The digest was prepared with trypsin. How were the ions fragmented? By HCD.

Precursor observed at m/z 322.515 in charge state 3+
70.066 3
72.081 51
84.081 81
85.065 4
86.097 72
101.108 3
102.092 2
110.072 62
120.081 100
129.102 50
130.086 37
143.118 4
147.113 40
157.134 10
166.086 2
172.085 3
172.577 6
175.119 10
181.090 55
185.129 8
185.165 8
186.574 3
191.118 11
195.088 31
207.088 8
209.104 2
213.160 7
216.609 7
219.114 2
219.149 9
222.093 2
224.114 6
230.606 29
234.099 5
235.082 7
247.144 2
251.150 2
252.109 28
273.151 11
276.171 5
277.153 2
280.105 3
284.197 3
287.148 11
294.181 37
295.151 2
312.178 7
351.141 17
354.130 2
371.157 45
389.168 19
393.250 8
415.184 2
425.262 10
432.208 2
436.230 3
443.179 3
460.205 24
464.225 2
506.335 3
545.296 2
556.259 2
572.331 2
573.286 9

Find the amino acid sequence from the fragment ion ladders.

The precursor at m/z 322.515 with charge 3+ has a neutral mass of 964.523 Da.

y ions, from the C-terminus, starting at water plus a proton (19.018):
y1 147.113: +128.095 = K
y2 294.181: +147.068 = F
y3 393.250: +99.069 = V
y4 506.335: +113.085 = L/I
Gap from the last y ion to MH+: 459.20 = an unresolved gap

The b series goes from the N-terminus, and its starting value is a proton (1.007):
b2 252.109: +251.102 = possibly H + N (order not shown)
b3 389.168: +137.059 = H
b4 460.205: +71.037 = A
b5 573.286: +113.081 = L/I
Step from the final b ion to the whole peptide (MH+ - H2O): 374.23 = an unresolved gap

The steps fix {251.102}HALVFK, where a mass stands for residues that they leave open. Any L could be I.

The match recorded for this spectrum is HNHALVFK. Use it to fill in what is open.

HN accounts for the 251.102 gap (calc. 251.102).
The peptide's calculated mass is 964.524 Da.

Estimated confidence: near certain
Peak annotations: {"120.081": "imm. F", "84.081": "imm. K-17", "86.097": "imm. L/I", "110.072": "imm. H", "72.081": "imm. V", "129.102": "y1-18", "371.157": "b3-18", "147.113": "y1", "130.086": "y1-17", "294.181": "y2", "195.088": "b3^2", "230.606": "b4^2", "252.109": "b2", "460.205": "b4", "389.168": "b3", "287.148": "b5^2", "157.134": "internal-AL-28", "219.149": "internal-VF-28", "573.286": "b5", "185.165": "internal-LV-28", "393.250": "y3", "185.129": "internal-AL", "213.160": "internal-LV", "235.082": "b2-17", "224.114": "a2", "276.171": "y2-18", "234.099": "b2-18", "186.574": "b3-17^2", "101.108": "imm. K", "443.179": "b4-17", "506.335": "y4", "284.197": "internal-ALV", "436.230": "internal-NHAL", "247.144": "internal-VF", "556.259": "b5-17", "545.296": "a5", "432.208": "a4", "209.104": "internal-HA", "222.093": "b4-17^2", "277.153": "y2-17"}